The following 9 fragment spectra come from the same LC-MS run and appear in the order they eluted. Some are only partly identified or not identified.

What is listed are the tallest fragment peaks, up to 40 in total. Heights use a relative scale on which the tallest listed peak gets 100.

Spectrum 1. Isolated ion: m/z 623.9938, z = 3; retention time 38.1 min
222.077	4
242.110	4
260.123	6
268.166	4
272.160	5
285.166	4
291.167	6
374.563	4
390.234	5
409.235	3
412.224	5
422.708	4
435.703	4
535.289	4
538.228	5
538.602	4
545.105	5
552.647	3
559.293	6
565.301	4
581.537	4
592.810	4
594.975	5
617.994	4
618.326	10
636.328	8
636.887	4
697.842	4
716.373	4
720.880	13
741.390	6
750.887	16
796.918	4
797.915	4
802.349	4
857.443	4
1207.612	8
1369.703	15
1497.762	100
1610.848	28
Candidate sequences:
#1 SATIGAVSNSDHQLVVSGK (0.90)
Elemental formula: C78H132N24O29 | Error: +0.2 ppm | Cleavages seen: 7 of 18 | Taxon: Flavobacterium johnsoniae | Neutral mass: 1868.960 Da
Peak annotations:
242.11 b3-H2O
260.12 b3
272.16 int. TIG
291.17 y3
390.23 y4
412.22 b5-H2O
535.29 y10^2
617.99 parent-H2O^3
618.33 parent-NH3^3
720.88 y14^2
796.92 y16-H2O^2
1369.70 y13
1497.76 y15
1610.85 y16

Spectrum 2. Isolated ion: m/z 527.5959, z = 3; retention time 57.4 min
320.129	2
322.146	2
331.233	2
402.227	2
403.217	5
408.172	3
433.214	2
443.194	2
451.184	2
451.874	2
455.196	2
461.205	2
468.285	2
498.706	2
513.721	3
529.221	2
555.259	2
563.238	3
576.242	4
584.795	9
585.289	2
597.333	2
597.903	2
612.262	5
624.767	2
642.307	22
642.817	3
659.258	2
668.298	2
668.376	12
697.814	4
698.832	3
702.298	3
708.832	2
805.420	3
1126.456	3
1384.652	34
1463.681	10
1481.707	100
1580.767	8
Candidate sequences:
#1 VPTDFSEHAEHALK (0.99)
Elemental formula: C70H105N19O23 | Error: +1.8 ppm | Cleavages seen: 9 of 13 | Neutral mass: 1579.766 Da
Peak annotations:
331.23 y3
403.22 y7^2
451.18 int. TDFS
461.21 int. PTDF
468.29 y4
584.80 y10^2
597.33 y5
642.31 y11^2
668.38 y6
708.83 b13-H2O^2
805.42 y7
1384.65 y12
1463.68 y13-H2O
1481.71 y13
1580.77 parent

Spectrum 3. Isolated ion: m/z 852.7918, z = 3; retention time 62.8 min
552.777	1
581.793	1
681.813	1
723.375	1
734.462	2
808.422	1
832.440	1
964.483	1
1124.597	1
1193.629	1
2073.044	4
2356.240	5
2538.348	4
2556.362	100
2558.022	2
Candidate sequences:
#1 TVVLAIHHPLLSN[Deamidated]GTHGGQFSLEK (0.50)
Neutral mass: 2555.354 Da
Peak annotations:
681.81 y13^2
734.46 b7
808.42 y7
2073.04 y19
2356.24 y22
2556.36 parent

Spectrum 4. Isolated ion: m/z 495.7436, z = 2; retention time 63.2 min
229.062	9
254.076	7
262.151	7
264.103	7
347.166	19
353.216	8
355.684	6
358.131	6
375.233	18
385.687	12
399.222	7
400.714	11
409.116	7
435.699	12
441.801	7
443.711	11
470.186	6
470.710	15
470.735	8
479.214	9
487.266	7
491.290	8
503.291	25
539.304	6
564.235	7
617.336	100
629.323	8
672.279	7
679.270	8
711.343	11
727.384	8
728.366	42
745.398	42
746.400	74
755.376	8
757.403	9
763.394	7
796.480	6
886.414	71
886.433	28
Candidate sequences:
#1 NMQNQISR (0.99)
Elemental formula: C38H67N15O14S | Error: +1.4 ppm | Cleavages seen: 5 of 7 | Taxon: Flavobacterium johnsoniae | Neutral mass: 989.473 Da
Peak annotations:
229.06 b2-NH3
262.15 y2
375.23 y3
470.19 b4-H2O
503.29 y4
617.34 y5
727.38 y6-H2O
728.37 y6-NH3
745.40 y6

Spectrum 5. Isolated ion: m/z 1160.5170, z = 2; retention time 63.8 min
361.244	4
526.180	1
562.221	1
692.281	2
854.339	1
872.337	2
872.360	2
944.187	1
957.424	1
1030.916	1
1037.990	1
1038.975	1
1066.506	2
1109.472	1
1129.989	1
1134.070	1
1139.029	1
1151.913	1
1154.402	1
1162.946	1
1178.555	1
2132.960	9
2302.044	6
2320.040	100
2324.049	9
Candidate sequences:
#1 TSGN[Deamidated]GGSFYWSGEEGTGNAVTLK (0.50)
Neutral mass: 2319.019 Da
Peak annotations:
361.24 y3
562.22 b7
854.34 b9-H2O
872.34 b9
1037.99 y20^2
2320.04 parent

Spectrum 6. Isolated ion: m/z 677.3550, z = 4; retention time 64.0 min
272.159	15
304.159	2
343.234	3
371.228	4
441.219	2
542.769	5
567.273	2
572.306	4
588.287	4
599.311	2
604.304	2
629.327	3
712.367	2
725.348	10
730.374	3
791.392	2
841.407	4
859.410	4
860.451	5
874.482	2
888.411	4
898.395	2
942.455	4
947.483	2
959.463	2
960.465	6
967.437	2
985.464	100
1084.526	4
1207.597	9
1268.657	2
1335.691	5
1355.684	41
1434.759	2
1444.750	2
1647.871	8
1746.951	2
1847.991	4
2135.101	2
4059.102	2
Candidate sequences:
#1 KNESIGTETVNVVKPYSPT[Dehydrated]ISDAFK (0.65)
#2 KNESIGTETVNVVKPYS[Dehydrated]PTISDAFK (0.15)
Neutral mass: 2705.391 Da
Peak annotations under the best match:
272.16 int. IGT
567.27 y5
572.31 b5
604.30 y11^2
629.33 b6
712.37 y20^3
730.37 b7
841.41 b8-H2O
859.41 b8
860.45 y8
942.46 b9-H2O
947.48 y9
960.47 b9
1207.60 y11
1335.69 y12
1434.76 y13
1647.87 y15
1746.95 y16
1847.99 y17
2135.10 y20

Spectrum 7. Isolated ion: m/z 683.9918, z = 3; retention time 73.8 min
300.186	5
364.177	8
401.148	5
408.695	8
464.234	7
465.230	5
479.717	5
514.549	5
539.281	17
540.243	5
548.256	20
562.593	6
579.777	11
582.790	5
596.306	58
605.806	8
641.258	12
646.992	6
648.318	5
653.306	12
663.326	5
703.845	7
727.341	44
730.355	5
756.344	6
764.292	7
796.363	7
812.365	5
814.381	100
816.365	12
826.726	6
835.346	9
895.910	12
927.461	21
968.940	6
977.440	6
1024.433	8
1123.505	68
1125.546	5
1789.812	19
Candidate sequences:
#1 LFSPHPDDDVISMGGTFSK (0.90)
Elemental formula: C91H136N22O30S | Error: +1.1 ppm | Cleavages seen: 8 of 18 | Taxon: Flavobacterium johnsoniae | Neutral mass: 2048.954 Da
Peak annotations:
364.18 y7^2
464.23 y9^2
465.23 y4-NH3
539.28 y5
596.31 y6
653.31 b12-H2O^2
727.34 y7
756.34 b14^2
796.36 y8-H2O
814.38 y8
927.46 y9
968.94 y18^2
1024.43 b9
1123.51 b10
1789.81 y17

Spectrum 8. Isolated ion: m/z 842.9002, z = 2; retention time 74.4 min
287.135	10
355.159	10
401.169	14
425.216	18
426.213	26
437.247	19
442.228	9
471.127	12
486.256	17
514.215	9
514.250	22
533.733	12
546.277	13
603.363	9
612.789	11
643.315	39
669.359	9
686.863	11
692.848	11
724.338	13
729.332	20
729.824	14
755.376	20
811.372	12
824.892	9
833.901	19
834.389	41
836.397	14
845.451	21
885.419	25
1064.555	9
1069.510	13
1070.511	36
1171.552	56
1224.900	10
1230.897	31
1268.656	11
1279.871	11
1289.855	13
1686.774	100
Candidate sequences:
#1 PSTDLTNANQFAYSR (0.99)
Elemental formula: C72H109N21O26 | Error: +0.3 ppm | Cleavages seen: 7 of 14 | Neutral mass: 1683.786 Da
Peak annotations:
287.14 int. TNA
401.17 b4
425.22 y3
486.26 a5
514.25 b5
643.32 y5
729.33 b7
833.90 parent-H2O^2
834.39 parent-NH3^2
885.42 y7
1070.51 y9
1171.55 y10

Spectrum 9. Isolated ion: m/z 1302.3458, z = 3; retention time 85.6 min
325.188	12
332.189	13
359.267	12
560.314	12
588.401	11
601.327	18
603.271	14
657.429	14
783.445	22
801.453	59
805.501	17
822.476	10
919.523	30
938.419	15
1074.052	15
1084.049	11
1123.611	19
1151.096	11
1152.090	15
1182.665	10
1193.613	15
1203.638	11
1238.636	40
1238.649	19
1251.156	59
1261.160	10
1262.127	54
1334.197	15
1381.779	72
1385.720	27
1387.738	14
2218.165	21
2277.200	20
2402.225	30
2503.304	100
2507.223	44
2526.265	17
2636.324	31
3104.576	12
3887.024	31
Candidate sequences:
#1 SIPYVLQPEQIIPGVADYYATTVFDGFDFANLLVK via the M+1 peak (0.90)
Elemental formula: C186H275N39O53 | Cleavages seen: 11 of 34 | Neutral mass: 3904.016 Da (M+1 peak)
Peak annotations:
325.19 int. PGVA
359.27 y3
560.31 b5
657.43 y6
783.45 b7-H2O
801.45 b7
919.52 y8
1123.61 y10
1238.64 y11
1262.13 y23^2
1381.78 b12
1385.72 y12
2218.17 b20
2402.23 b22-H2O
2636.32 y24

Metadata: The sample was sourced from Flavobacterium johnsoniae. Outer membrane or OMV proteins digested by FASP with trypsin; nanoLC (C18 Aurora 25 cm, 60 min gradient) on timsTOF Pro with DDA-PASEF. The sample: medium: CYE medium. The digesting enzyme was trypsin. Instrument = timsTOF Pro.